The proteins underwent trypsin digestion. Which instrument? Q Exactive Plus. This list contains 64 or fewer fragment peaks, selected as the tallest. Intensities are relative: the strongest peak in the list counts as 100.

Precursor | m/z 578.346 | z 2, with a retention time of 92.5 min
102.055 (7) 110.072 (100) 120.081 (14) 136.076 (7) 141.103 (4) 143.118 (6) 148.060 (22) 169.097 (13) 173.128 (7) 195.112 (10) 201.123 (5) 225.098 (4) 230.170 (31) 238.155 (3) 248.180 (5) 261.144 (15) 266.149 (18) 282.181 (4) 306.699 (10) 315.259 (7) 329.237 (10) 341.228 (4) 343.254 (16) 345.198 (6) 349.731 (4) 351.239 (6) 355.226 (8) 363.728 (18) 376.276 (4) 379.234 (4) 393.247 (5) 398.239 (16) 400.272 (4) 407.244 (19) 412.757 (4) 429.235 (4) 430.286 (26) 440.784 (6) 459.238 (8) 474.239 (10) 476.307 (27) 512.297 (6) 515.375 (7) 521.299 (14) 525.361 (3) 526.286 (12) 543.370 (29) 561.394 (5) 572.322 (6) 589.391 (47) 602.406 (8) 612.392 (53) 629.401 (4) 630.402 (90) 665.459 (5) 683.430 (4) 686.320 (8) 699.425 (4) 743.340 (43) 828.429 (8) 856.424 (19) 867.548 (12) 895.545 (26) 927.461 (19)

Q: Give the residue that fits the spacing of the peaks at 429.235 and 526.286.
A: The observed gap, 97.051, agrees with the residue mass of proline (P), 97.053.

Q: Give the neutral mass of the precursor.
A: From (m/z − 1.00728) × 2 we get 1154.677 Da.

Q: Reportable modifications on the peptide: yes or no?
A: Yes. Present: a TMT 6/10/11-plex tag on the N-terminus.

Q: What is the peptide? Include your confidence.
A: {"[+229.1629]-LSLSPPAIE": "99%"}

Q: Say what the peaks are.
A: Imm-E (102.055), y1 (148.060), cleaved tag (230.170), y2 (261.144), internal PPA (266.149), internal PAI (282.181), a1 (315.259), b1 (343.254), internal PPAI (379.234), y4 (429.235), b2 (430.286), a3 (515.375), b3-H2O (525.361), y5 (526.286), b3 (543.370), a4 (602.406), b4-H2O (612.392), b4 (630.402), a7 (867.548), b7 (895.545)